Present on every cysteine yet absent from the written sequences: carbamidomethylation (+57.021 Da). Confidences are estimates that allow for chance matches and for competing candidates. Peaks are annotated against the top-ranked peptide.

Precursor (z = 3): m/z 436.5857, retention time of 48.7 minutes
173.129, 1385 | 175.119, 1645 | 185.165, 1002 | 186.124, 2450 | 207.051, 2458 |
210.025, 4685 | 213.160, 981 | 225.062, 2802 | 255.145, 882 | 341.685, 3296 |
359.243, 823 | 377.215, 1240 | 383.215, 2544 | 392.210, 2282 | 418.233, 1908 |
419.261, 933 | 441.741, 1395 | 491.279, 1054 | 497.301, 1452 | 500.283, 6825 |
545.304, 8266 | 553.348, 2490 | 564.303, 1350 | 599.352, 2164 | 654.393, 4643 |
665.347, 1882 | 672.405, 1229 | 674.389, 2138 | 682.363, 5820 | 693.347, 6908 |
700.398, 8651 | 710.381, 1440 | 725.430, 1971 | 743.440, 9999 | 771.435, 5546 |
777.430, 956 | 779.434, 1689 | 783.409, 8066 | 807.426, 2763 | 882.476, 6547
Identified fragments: y1 175.119; a2 186.124; y6++ 341.685; y3 359.243; y7++ 392.210; y8++ 441.741; y9++ 491.279; y5 545.304; y6 682.363; y7 783.409; y8 882.476
Rank 1: NVLVVTHGEALR
Match confidence: firm
Modifications: none
Formula: C57H98N18O17
Calculated mass: 1306.7357 Da
Precursor mass error: -0.4 ppm
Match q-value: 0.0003

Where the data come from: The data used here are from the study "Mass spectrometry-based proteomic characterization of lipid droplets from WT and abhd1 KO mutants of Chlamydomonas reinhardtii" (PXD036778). This one is from Chlamydomonas reinhardtii. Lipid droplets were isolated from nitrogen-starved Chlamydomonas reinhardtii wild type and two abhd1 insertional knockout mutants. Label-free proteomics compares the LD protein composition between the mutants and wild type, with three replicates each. Sample conditions: material: isolated lipid droplets; treatment: nitrogen starvation; genotype: abhd1-2 knockout. Enzymatic digestion was performed using trypsin. MS instrument: Q Exactive HF.